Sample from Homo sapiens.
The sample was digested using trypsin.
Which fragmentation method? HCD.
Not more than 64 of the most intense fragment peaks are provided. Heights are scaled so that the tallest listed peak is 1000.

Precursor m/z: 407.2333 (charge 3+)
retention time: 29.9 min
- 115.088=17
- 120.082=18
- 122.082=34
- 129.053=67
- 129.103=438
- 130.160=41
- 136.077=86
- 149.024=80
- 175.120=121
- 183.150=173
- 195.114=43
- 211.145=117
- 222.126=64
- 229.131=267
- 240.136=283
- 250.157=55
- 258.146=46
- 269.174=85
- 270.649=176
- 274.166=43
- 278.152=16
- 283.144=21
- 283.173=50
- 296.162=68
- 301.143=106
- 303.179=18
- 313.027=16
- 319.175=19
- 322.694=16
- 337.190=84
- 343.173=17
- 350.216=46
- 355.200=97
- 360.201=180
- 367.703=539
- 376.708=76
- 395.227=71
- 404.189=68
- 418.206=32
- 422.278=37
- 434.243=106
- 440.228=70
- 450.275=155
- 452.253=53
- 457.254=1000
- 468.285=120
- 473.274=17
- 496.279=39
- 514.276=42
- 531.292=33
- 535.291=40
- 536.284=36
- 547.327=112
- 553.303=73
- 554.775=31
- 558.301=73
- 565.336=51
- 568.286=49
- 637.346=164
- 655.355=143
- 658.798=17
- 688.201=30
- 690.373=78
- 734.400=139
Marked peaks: 175.120 [y1], 183.150 [internal-PL-CO], 195.114 [internal-PP], 211.145 [internal-PL], 229.131 [y4++], 240.136 [b2-H2O], 258.146 [b2], 270.649 [y5-H2O++], 274.166 [b5-H2O++], 278.152 [internal-PPT-H2O], 283.144 [internal-PGQ], 283.173 [b5++], 296.162 [internal-PPT], 303.179 [y2], 319.175 [y6-H2O++], 322.694 [b6-H2O++], 337.190 [b3-H2O], 343.173 [y3-NH3], 355.200 [b3], 360.201 [y3], 367.703 [y7-H2O++], 376.708 [y7++], 440.228 [y4-NH3], 450.275 [b4-H2O], 457.254 [y4], 468.285 [b4], 547.327 [b5-H2O], 558.301 [y5], 565.336 [b5], 637.346 [y6-H2O], 655.355 [y6], 734.400 [y7-H2O]
Best hit: EKPLPPTPGQR
Probability correct: 99%
Modified residues: none
Chemical formula: C54H90N16O16
Error: +4.9 ppm
Bonds covered: 9 of 10
Species: Homo sapiens
Order not fixed by the main ion series: E1-K2